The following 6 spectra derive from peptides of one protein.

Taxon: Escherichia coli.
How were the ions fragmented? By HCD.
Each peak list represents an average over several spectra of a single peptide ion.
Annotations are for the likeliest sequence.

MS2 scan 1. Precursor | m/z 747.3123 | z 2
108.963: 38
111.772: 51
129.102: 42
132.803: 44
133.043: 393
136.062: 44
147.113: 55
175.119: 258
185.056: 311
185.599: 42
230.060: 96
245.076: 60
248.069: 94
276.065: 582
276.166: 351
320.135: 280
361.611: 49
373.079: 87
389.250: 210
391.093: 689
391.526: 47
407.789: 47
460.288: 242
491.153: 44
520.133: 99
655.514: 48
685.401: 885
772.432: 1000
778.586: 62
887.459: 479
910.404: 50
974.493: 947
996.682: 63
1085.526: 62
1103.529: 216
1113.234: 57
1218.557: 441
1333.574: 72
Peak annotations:
  175.119 y1 +R
  276.166 y2 +T
  389.250 y3 +I
  460.288 y4 +A
  685.401 y6 +PQ
  772.432 y7 +S
  887.459 y8 +D
  974.493 y9 +S
  1103.529 y10 +E
  1218.557 y11 +D
  1333.574 y12 +D
  276.065 b2 +C(cam)D
  391.093 b3 +D
  520.133 b4 +E
  1085.526 y10-H2O
  373.079 b3-H2O
  133.043 a1
  248.069 a2
  245.076 DE internal
Leading candidate: C(cam)DDESDSPQAITR
Match probability: 0.99

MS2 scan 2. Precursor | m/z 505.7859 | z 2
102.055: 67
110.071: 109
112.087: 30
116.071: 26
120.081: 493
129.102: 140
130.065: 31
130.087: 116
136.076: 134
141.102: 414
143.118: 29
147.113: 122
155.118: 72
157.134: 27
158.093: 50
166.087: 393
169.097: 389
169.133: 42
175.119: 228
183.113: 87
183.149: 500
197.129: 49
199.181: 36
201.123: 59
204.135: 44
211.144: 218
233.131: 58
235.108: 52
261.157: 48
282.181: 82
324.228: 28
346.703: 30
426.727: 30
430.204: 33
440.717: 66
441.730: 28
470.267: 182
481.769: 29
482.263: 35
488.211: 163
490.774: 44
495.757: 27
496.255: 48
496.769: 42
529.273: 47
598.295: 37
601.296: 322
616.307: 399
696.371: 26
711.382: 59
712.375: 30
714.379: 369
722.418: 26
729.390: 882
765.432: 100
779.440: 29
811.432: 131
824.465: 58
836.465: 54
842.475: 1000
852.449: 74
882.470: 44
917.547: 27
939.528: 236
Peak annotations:
  430.204 y4
  529.273 y5 +V
  616.307 y6 +S
  729.390 y7 +L
  939.528 y9 +PL
  470.267 y9^2+
  169.097 b2 +AP
  282.181 b3 +L
  842.475 b9
  598.295 y6-H2O
  711.382 y7-H2O
  824.465 b9-H2O
  141.102 a2
  183.113 LS-H2O internal
  183.149 PL-CO internal
  201.123 LS internal
  211.144 PL internal
  324.228 PLL internal
  120.081 Imm-F
  712.375 y7-H2O isotope
Leading candidate: APLLSVFGGK plus a sodium ion in place of a proton (+21.982 Da), site not determined
Match probability: 0.99

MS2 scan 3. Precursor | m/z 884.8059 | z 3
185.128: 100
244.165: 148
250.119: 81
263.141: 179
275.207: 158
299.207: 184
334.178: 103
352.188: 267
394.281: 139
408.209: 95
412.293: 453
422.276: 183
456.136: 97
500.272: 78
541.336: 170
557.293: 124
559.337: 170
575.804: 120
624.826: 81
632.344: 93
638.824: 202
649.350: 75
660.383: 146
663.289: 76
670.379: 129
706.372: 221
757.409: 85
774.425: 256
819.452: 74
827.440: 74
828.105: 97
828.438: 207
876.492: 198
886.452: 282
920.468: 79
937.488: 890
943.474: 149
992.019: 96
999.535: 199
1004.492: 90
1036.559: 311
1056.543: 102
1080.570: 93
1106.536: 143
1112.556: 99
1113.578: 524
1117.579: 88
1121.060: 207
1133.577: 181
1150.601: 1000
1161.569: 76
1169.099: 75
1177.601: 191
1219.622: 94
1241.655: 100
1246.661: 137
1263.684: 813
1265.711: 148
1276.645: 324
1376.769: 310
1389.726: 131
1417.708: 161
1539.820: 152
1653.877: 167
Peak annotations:
  275.207 y2 +KK
  422.276 y3 +F
  559.337 y4 +H
  660.383 y5 +T
  774.425 y6 +N
  937.488 y7 +Y
  1036.559 y8 +V
  1150.601 y9 +N
  575.804 y9^2+
  1263.684 y10 +L
  632.344 y10^2+
  1376.769 y11 +L
  1539.820 y12 +Y
  1653.877 y13 +N
  827.440 y13^2+
  992.019 y16^2+ +SEI
  1056.543 y17^2+ +E
  1121.060 y18^2+ +E
  1177.601 y19^2+ +I
  1241.655 y20^2+ +K
  828.105 y20^3+
  299.207 b3 +AVK
  412.293 b4 +I
  541.336 b5 +E
  670.379 b6 +E
  757.409 b7 +S
  886.452 b8 +E
  999.535 b9 +I
  500.272 b9^2+
  1113.578 b10 +N
  557.293 b10^2+
  1276.645 b11 +Y
  638.824 b11^2+
  1389.726 b12 +L
  920.468 y7-NH3
  1133.577 y9-NH3
  1246.661 y10-NH3
  1112.556 y18-NH3^2+
  1169.099 y19-NH3^2+
  394.281 b4-H2O
  263.141 VY internal
  828.438 y20^3+ isotope
Leading candidate: AVKIEESEINYLLNVYNTHFKK
Match probability: 0.99

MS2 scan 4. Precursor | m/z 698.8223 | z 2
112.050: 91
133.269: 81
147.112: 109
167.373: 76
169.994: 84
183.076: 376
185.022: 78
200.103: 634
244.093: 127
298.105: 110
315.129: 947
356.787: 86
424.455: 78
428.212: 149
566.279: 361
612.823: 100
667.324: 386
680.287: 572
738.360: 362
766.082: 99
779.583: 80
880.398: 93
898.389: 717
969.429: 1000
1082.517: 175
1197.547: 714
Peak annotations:
  147.112 y1 +K
  566.279 y6
  667.324 y7 +T
  738.360 y8 +A
  898.389 y9 +C(cam)
  969.429 y10 +A
  1082.517 y11 +L
  1197.547 y12 +D
  200.103 b2 +AQ
  315.129 b3 +D
  428.212 b4 +L
  183.076 b2-NH3
  298.105 b3-NH3
  244.093 QD internal
Leading candidate: AQDLAC(cam)ATSSASSK
Match probability: 0.99

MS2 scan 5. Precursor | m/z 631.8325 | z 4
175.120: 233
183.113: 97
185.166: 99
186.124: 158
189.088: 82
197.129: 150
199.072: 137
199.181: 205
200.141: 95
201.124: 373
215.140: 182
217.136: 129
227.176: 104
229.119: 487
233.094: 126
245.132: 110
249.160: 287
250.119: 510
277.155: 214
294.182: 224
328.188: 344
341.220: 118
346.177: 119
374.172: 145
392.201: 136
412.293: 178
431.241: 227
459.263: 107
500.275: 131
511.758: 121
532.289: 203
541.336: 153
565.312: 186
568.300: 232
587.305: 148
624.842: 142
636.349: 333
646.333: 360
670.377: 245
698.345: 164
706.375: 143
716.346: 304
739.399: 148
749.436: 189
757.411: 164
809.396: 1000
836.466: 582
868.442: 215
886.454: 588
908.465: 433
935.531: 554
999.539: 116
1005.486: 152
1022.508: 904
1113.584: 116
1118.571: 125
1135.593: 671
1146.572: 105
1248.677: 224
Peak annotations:
  294.182 y2 +FK
  431.241 y3 +H
  532.289 y4 +T
  646.333 y5 +N
  809.396 y6 +Y
  908.465 y7 +V
  1022.508 y8 +N
  511.758 y8^2+
  1135.593 y9 +L
  568.300 y9^2+
  1248.677 y10 +L
  624.842 y10^2+
  706.375 y11^2+ +Y
  412.293 b4
  541.336 b5 +E
  670.377 b6 +E
  757.411 b7 +S
  886.454 b8 +E
  999.539 b9 +I
  500.275 b9^2+
  1113.584 b10 +N
  277.155 y2-NH3
  1005.486 y8-NH3
  1118.571 y9-NH3
  739.399 b7-H2O
  868.442 b8-H2O
  199.181 LL-CO internal
  227.176 LL internal
  341.220 LLN internal
Leading candidate: AVKIEESEINYLLNVYNTHFK
Match probability: 0.99

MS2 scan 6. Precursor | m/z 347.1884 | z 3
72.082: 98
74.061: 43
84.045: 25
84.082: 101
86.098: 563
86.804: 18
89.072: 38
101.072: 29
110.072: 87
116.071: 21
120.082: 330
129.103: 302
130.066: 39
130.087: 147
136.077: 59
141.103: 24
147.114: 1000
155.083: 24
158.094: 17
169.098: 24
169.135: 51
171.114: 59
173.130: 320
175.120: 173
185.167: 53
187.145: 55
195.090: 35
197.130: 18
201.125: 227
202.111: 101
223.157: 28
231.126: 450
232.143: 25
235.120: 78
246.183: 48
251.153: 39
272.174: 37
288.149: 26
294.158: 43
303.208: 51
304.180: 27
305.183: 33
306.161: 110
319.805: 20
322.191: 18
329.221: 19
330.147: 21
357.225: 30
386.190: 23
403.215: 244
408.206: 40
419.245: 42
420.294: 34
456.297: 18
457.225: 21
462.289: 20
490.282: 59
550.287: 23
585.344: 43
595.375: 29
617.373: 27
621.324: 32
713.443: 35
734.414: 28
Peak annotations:
  175.120 y1 +R
  403.215 y3 +PM
  202.111 y3^2+
  550.287 y4 +F
  621.324 y5 +A
  169.098 b2 +AP
  306.161 b3 +H
  419.245 b4 +I
  490.282 b5 +A
  734.414 b7 +FP
  158.094 y1-NH3
  386.190 y3-NH3
  288.149 b3-H2O
  141.103 a2
  462.289 a5
  322.191 HIA internal
  86.098 Imm-L/I
  110.072 Imm-H
  120.082 Imm-F
Leading candidate: APHIAFPMR
Match probability: 0.99

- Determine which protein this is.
  Aerobic glycerol-3-phosphate dehydrogenase (glpD, P13035).

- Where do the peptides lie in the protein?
  AQDLACATSSASSK (34-47), APHIAFPMR (78-86), AVKIEESEINYLLNVYNTHFK (281-301), AVKIEESEINYLLNVYNTHFKK (281-302), CDDESDSPQAITR (320-332), APLLSVFGGK (345-354).

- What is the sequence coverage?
  Covered: 68 of 501 residues = 14%.